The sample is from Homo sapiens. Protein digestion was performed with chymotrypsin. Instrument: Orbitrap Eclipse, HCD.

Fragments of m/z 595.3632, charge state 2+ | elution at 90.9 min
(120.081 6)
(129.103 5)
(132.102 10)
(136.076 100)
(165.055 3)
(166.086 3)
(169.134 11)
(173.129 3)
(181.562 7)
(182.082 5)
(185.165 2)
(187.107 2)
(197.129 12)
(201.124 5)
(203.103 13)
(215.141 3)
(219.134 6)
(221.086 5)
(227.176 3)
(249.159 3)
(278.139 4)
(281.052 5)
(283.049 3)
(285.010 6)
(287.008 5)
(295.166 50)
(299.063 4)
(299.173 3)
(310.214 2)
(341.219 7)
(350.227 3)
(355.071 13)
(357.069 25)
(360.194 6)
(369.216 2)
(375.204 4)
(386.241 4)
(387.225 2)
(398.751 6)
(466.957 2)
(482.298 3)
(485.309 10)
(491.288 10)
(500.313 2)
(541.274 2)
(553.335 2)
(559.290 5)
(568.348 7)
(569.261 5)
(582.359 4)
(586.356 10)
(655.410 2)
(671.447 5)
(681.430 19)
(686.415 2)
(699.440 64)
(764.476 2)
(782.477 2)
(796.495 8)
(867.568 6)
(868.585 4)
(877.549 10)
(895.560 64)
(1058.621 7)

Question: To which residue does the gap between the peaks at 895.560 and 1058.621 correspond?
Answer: Observed difference: 163.061. Matching residue: tyrosine (Y). Residue mass: 163.063.

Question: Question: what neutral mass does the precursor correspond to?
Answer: 1188.712 Da [(m/z − 1.00728) × 2].

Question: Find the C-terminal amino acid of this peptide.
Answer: Residue: leucine or isoleucine (L/I).

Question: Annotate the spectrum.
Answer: 132.102 (y1), 295.166 (y2), 491.288 (y4), 386.241 (b4), 485.309 (b5), 586.356 (b6), 699.440 (b7), 350.227 (b7^2), 796.495 (b8), 398.751 (b8^2), 895.560 (b9), 1058.621 (b10), 369.216 (b4-NH3), 568.348 (b6-H2O), 681.430 (b7-H2O), 341.219 (b7-H2O^2), 877.549 (b9-H2O), 671.447 (a7), 867.568 (a9), 169.134 (internal PV-CO), 173.129 (internal VT-CO), 187.107 (internal SV), 197.129 (internal PV), 201.124 (internal VT), 215.141 (internal TL), 310.214 (internal LPV), 360.194 (internal PVY), 387.225 (internal SVVT), 136.076 (Imm-Y)

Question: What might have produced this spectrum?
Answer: KASVVTLPVYL
Probability correct: 99%
Also possible: nothing close

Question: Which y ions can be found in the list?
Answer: y1, y2 and y4.

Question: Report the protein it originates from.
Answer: Cytoplasmic dynein 1 heavy chain 1 (DYNC1H1, Q14204), residues 4601 to 4611.

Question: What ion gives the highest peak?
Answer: The signal at m/z 136.076 corresponds to Imm-Y, namely the immonium ion of tyrosine.